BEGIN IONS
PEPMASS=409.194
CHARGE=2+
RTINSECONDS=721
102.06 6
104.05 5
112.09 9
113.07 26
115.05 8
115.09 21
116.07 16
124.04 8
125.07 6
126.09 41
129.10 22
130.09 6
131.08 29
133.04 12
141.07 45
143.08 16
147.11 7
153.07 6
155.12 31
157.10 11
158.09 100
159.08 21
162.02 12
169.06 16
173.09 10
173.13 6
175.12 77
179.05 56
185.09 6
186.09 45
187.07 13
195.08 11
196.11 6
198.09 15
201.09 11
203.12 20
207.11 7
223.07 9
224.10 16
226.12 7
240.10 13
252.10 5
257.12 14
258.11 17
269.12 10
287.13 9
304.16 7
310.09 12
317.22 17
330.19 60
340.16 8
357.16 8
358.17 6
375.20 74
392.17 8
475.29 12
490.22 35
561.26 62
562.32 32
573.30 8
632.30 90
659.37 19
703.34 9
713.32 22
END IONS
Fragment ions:
- 175.12: y1 +R
- 304.16: y2 +E
- 375.20: y3 +A
- 490.22: y4 +D
- 561.26: y5 +A
- 632.30: y6 +A
- 703.34: y7 +A
- 186.09: b2 +NA
- 257.12: b3 +A
- 287.13: y2-NH3
- 358.17: y3-NH3
- 169.06: b2-NH3
- 240.10: b3-NH3
- 158.09: a2
- 115.09: internal AA-CO
- 143.08: internal AA
- 159.08: internal AD-CO
- 173.09: internal AE-CO
- 187.07: internal AD
- 201.09: internal AE
- 258.11: internal AAD
- 102.06: E immonium
- 112.09: R-NH3 immonium
Interpretation: NAAADAER
Posterior probability: 99%
Chemical formula: C31H52N12O14
Explained intensity: 50%
Order taken from the database: none

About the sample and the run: The sample was taken from Brugia malayi. Sample conditions: material: microfilariae; time: microfilariae; treatment: PNGase F deglycosylation in 18O water; extract: total tryptic peptides (no enrichment). The sample was digested using trypsin. Acquired on Q Exactive with HCD.